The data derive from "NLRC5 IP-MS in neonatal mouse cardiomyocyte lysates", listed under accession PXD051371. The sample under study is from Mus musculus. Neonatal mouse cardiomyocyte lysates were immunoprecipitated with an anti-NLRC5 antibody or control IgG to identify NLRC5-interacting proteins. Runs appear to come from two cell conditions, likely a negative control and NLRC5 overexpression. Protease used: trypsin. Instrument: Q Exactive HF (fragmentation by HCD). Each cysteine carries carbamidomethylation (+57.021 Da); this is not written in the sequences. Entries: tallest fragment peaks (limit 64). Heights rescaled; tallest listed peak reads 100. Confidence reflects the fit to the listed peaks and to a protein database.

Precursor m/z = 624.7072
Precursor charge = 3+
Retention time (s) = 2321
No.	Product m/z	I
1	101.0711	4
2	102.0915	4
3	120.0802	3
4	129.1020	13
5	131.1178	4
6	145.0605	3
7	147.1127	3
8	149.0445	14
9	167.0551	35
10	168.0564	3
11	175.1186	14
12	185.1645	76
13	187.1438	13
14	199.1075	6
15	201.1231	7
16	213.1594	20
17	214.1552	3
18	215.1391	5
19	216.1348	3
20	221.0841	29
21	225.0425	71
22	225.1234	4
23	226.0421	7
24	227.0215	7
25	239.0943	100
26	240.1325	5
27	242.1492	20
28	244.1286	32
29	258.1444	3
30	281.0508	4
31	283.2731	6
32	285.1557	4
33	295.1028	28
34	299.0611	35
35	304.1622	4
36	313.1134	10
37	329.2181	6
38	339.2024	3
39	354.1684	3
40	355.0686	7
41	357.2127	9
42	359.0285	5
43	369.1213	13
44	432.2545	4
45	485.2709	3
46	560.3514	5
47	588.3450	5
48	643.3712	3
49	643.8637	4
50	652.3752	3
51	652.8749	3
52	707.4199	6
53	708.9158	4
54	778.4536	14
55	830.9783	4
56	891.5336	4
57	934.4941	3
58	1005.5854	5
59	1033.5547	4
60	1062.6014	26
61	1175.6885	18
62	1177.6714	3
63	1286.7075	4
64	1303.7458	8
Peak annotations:
101.0711	Q immonium
120.0802	F immonium
175.1186	y1
185.1645	a2
213.1594	b2
240.1325	ISG-18 internal
244.1286	SGV internal
258.1444	ISG internal
285.1557	LGN internal
304.1622	y2
329.2181	a4
339.2024	b4-18
357.2127	b4
432.2545	y3
560.3514	y4
588.3450	y10^2
643.3712	y11-18^2
643.8637	y11-17^2
652.3752	y11^2
652.8749	y11^2 M+1
707.4199	y5
708.9158	y12^2
778.4536	y6
891.5336	y7
1005.5854	y8
1062.6014	y9
1175.6885	y10
1286.7075	y11-17
1303.7458	y11
Possible identities:
#1 VISGVLQLGNIAFKKER (confidence 99%)
Theoretical neutral mass: 1871.0993 Da
Precursor error: +0.3 ppm
Matched intensity: 38%
Cleavages seen: 14 of 16
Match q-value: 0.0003
From protein: Myosin-9 (Myh9, Q8VDD5)
Measured neutral mass: 1871.100 Da